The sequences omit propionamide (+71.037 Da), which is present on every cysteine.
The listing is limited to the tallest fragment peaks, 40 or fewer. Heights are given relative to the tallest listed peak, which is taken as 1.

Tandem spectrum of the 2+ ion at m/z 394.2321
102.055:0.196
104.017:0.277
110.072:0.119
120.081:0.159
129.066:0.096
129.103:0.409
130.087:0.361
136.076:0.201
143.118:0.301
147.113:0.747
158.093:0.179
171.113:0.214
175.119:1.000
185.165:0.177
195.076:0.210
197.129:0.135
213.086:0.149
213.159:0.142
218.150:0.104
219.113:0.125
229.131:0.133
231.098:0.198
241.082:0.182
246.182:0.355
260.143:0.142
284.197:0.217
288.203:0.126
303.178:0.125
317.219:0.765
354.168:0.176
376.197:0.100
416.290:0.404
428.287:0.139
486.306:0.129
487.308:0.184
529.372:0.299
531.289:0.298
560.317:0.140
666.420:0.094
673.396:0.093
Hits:
1) EELVAVK (confidence 0.98)
Mods: none | Theoretical neutral mass: 786.4487 Da | Precursor mass error: +1.2 ppm
Annotated peaks: 102.055 = a1; 129.103 = y1-H2O; 130.087 = y1-NH3; 147.113 = y1; 231.098 = a2; 241.082 = b2-H2O; 246.182 = y2; 284.197 = LVA internal; 317.219 = y3; 354.168 = b3-H2O; 416.290 = y4; 529.372 = y5

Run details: The protein sample was treated with trypsin for digestion. Recorded on Q Exactive.